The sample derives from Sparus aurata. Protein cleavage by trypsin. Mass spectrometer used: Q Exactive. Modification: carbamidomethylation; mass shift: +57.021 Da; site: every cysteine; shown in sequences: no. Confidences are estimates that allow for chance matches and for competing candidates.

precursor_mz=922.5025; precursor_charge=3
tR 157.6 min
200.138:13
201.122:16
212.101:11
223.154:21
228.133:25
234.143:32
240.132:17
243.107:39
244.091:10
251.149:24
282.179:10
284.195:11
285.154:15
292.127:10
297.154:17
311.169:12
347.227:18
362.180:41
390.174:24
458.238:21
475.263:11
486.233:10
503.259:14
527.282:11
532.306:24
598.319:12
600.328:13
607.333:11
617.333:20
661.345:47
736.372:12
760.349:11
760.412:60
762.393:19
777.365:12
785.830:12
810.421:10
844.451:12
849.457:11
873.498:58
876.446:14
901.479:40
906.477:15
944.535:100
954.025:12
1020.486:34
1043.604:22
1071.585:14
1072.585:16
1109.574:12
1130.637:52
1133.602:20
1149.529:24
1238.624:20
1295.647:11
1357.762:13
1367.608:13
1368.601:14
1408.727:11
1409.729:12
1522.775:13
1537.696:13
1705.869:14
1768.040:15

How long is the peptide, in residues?
Its length is 26 residues.

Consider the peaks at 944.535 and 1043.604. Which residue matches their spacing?
Gap of 99.069 observed, consistent with residue mass 99.068 for valine (V).

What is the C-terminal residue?
Lysine, i.e. K.

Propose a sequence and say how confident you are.
1. AGNFIGWLHIEGLNLSVALVENALSK - 0.99

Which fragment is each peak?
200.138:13 int(LN-CO)
201.122:16 y4-NH3(2+)
212.101:11 none
223.154:21 int(LH-CO)
228.133:25 int(LN)
234.143:32 y2
240.132:17 none
243.107:39 b3
244.091:10 int(EN)
251.149:24 int(LH)
282.179:10 none
284.195:11 int(VAL)
285.154:15 int(GLN)
292.127:10 none
297.154:17 none
311.169:12 none
347.227:18 y3
362.180:41 a4
390.174:24 b4
458.238:21 none
475.263:11 a5
486.233:10 b5-NH3
503.259:14 b5
527.282:11 none
532.306:24 y5
598.319:12 none
600.328:13 none
607.333:11 none
617.333:20 none
661.345:47 y6
736.372:12 none
760.349:11 none
760.412:60 y7
762.393:19 none
777.365:12 none
785.830:12 none
810.421:10 none
844.451:12 none
849.457:11 none
873.498:58 y8
876.446:14 none
901.479:40 none
906.477:15 none
944.535:100 y9
954.025:12 y18(2+)
1020.486:34 none
1043.604:22 y10
1071.585:14 none
1072.585:16 none
1109.574:12 b10
1130.637:52 y11
1133.602:20 none
1149.529:24 none
1238.624:20 b11
1295.647:11 b12
1357.762:13 y13
1367.608:13 none
1368.601:14 none
1408.727:11 b13
1409.729:12 b13+i
1522.775:13 b14
1537.696:13 none
1705.869:14 b16-NH3
1768.040:15 none

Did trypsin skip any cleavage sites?
None present.

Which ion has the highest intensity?
For m/z 944.535, the assignment is y9: the last 9 residues (ALVENALSK), charge 1+.